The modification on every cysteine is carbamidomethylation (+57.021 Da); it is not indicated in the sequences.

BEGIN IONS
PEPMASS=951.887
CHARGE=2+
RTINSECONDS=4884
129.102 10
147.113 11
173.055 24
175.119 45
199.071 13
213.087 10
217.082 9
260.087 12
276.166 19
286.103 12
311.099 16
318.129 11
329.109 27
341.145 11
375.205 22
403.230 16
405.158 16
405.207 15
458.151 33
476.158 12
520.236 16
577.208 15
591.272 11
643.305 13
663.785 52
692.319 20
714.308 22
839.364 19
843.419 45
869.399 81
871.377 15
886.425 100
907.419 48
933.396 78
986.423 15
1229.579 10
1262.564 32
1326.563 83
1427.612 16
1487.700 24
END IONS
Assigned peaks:
m/z 1326.563: y(11)+
m/z 663.785: y(11)++
m/z 175.119: y(1)+
m/z 458.151: b(4)-H2O+
m/z 1262.564: y(11)-CH4SO+
m/z 329.109: b(3)-H2O+
m/z 173.055: b(1)+
m/z 714.308: y(12)++
m/z 692.319: y(6)+
m/z 276.166: y(2)+
m/z 520.236: y(4)+
m/z 1427.612: y(12)+
m/z 405.207: y(3)+
m/z 986.423: y(8)+
m/z 577.208: b(5)+
m/z 199.071: internal SE-H2O
m/z 260.087: b(2)+
m/z 476.158: b(4)+
m/z 341.145: internal PDQ
m/z 591.272: y(5)+
m/z 318.129: internal SET
m/z 213.087: internal PD
m/z 217.082: internal SE
Best hit: (carb)-ESSETPDQFM(ox)TADETR - medium

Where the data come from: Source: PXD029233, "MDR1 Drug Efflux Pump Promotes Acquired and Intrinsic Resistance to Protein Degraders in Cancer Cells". Organism: Homo sapiens. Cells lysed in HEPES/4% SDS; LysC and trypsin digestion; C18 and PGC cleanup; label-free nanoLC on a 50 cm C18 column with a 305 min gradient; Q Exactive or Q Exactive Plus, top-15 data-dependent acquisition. Enzymatic digestion was performed using trypsin. The fragmentation method was HCD.